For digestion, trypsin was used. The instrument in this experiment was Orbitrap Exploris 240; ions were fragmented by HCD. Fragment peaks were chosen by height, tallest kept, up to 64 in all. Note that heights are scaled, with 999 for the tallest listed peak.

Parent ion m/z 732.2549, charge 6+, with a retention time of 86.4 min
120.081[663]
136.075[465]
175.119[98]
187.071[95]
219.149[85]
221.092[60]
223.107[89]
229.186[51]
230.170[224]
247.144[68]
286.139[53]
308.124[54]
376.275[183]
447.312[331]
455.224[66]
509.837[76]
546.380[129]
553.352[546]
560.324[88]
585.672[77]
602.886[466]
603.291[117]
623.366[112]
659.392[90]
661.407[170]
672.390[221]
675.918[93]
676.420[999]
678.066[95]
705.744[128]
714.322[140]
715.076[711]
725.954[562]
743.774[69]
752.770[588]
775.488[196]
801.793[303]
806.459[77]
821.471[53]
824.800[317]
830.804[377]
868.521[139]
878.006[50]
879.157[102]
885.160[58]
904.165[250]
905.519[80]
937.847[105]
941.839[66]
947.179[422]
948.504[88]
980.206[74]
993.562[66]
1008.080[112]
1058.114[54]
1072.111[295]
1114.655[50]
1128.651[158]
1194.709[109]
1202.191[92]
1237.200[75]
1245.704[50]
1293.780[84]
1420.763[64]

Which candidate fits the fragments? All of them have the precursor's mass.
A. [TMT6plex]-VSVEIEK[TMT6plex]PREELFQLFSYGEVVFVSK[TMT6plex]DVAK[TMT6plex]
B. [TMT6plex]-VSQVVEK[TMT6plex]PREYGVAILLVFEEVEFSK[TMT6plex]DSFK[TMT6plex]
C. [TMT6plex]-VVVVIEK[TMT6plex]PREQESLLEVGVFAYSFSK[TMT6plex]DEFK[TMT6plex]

Best fit: A
b and y ion matches: 29 for A, 2 for B and 2 for C.

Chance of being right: 0.99
Annotated peaks:
m/z 120.081: F immonium
m/z 136.075: Y immonium
m/z 187.071: int GE
m/z 219.149: int VF-CO
m/z 221.092: int YG
m/z 230.170: tag ion
m/z 247.144: int VF
m/z 286.139: int GEV
m/z 308.124: int SYG
m/z 376.275: y1
m/z 447.312: y2
m/z 509.837: y5^2
m/z 546.380: y3
m/z 553.352: y6^2
m/z 560.324: int SK[TMT6plex]D
m/z 585.672: b11^3
m/z 602.886: y7^2
m/z 623.366: b12^3
m/z 659.392: int VSK[TMT6plex]D
m/z 661.407: y4
m/z 672.390: b13^3
m/z 676.420: y8^2
m/z 715.076: b14^3
m/z 725.954: y9^2
m/z 752.770: b15^3
m/z 775.488: y10^2
m/z 801.793: b16^3
m/z 830.804: b17^3
m/z 868.521: y12^2
m/z 878.006: b11^2
m/z 885.160: b18^3
m/z 904.165: b19^3
m/z 947.179: b20^3
m/z 980.206: b21^3
m/z 993.562: y14^2
m/z 1008.080: b13^2
m/z 1072.111: b14^2
m/z 1128.651: b15^2
m/z 1202.191: b16^2
m/z 1237.200: b17-NH3^2
m/z 1245.704: b17^2